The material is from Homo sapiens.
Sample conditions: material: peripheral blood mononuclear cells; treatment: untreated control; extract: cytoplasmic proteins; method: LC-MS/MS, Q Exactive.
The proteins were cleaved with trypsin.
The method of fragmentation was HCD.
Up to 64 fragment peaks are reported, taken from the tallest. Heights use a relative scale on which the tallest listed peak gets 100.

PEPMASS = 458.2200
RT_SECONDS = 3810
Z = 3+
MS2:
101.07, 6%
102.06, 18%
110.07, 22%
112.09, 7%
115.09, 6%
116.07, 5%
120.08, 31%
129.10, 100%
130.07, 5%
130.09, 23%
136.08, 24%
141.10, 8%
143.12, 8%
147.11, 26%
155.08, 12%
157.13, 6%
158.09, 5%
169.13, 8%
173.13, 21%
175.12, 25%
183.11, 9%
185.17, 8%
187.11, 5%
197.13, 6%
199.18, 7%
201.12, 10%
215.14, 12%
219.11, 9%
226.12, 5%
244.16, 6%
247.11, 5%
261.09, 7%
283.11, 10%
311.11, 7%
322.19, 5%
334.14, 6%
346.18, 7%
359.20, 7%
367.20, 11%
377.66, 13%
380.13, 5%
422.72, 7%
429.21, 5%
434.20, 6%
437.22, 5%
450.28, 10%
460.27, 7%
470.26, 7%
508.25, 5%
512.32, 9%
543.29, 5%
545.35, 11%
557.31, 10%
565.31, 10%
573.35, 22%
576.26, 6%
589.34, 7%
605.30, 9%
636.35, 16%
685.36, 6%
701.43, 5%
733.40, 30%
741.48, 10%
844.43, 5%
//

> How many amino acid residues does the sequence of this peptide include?
Number of residues: 11.

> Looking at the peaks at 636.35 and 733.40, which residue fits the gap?
The observed gap, 97.05, agrees with the residue mass of proline (P), 97.05.

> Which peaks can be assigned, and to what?
147.11 y1 +K; 450.28 y3 +RF; 565.31 y4 +D; 636.35 y5 +A; 733.40 y6 +P; 367.20 y6^2; 311.11 b2 +M[Oxidation]Y; 129.10 y1-H2O; 130.09 y1-NH3; 844.43 y7-H2O; 422.72 y7-H2O^2; 247.11 b2-CH4SO; 334.14 b3-CH4SO; 380.13 b3-H2O; 283.11 a2; 102.06 imm E; 112.09 imm R-NH3; 120.08 imm F; 136.08 imm Y

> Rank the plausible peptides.
M[Oxidation]YSIEPADRFK
P(correct): 0.90

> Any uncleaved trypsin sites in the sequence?
Number missed: 1, directly after R9.

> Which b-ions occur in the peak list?
b2.

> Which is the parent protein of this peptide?
Ubiquitin-like modifier-activating enzyme 6 (UBA6, A0AVT1), residues 872 to 882.